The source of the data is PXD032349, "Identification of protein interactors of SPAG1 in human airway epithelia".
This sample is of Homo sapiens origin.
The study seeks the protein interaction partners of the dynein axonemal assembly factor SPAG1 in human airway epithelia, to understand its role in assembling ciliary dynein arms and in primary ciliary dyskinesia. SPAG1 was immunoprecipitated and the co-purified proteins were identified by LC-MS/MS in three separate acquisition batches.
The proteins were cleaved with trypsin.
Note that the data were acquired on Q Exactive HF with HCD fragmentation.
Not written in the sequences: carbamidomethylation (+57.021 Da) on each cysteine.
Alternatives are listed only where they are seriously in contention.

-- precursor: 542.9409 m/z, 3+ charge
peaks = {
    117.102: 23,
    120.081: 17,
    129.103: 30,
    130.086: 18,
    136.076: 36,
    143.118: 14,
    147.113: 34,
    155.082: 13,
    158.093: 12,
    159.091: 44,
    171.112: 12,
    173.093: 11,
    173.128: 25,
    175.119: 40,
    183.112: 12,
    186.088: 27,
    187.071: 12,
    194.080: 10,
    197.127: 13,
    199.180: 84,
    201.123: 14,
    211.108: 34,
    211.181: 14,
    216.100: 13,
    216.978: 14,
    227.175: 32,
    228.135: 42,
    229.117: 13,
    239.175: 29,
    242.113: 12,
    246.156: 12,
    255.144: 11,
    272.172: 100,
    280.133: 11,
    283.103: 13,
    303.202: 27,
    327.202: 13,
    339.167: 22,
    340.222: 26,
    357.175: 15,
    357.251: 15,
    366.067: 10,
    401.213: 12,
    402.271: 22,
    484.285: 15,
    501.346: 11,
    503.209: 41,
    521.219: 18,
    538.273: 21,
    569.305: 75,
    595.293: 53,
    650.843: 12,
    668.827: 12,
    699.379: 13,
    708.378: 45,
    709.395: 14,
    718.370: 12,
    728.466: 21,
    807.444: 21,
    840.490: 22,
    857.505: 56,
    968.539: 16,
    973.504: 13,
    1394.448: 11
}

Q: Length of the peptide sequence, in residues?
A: A total of 14 residues.

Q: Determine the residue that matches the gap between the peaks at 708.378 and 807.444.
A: The gap amounts to 99.066; the matching residue is valine (V) at residue mass 99.068.

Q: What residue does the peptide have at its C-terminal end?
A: It is arginine (R).

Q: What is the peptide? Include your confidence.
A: LINANM(+15.99)M(+15.99)VLGHEPR - 0.99

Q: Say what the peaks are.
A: 175.119: y1; 272.172: y2; 401.213: y3; 538.273: y4; 595.293: y5; 708.378: y6; 807.444: y7; 227.175: b2; 158.093: y1-NH3; 255.144: y2-NH3; 199.180: a2

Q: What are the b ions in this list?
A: b2.